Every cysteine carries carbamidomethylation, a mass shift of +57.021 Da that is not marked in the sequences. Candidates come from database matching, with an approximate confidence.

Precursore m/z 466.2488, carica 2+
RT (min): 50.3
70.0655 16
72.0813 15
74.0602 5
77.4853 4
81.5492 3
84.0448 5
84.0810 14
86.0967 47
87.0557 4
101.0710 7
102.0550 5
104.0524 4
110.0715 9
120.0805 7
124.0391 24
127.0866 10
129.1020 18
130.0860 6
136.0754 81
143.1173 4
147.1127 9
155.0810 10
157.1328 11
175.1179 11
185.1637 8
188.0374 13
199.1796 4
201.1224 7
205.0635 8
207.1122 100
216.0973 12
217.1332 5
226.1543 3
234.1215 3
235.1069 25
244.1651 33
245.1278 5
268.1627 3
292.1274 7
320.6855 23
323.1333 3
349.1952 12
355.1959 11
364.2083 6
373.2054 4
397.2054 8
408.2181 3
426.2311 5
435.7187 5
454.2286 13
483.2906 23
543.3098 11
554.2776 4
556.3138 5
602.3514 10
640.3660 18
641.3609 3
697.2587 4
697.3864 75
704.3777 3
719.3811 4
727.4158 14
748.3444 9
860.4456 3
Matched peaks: 147.11 -> y(1) | 244.17 -> y(2) | 373.21 -> y(3) | 543.31 -> y(5) | 640.37 -> y(6) | 320.69 -> y(6)^2 | 697.39 -> y(7) | 349.20 -> y(7)^2 | 860.45 -> y(8) | 235.11 -> b(2) | 292.13 -> b(3) | 129.10 -> y(1)-H2O | 130.09 -> y(1)-NH3 | 226.15 -> y(2)-H2O | 355.20 -> y(3)-H2O | 207.11 -> a(2) | 127.09 -> internal GP-CO | 155.08 -> internal GP | 268.16 -> internal PGL | 397.21 -> internal PGLE | 70.07 -> Imm-P | 84.04 -> Imm-E-H2O | 84.08 -> Imm-K-NH3 | 86.10 -> Imm-L/I | 102.06 -> Imm-E | 136.08 -> Imm-Y
Best hit: AYGPGLEPK [near certain, 99%]
Chemical formula: C43H66N10O13 | Calculated mass: 930.4811 Da | Mass error: +2.1 ppm | Measured neutral mass: 930.483 Da | Order not fixed by the main ion series: G5-L6

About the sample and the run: Peptides were produced with trypsin as the protease. Fragmentation by HCD; spectra measured on Q Exactive HF.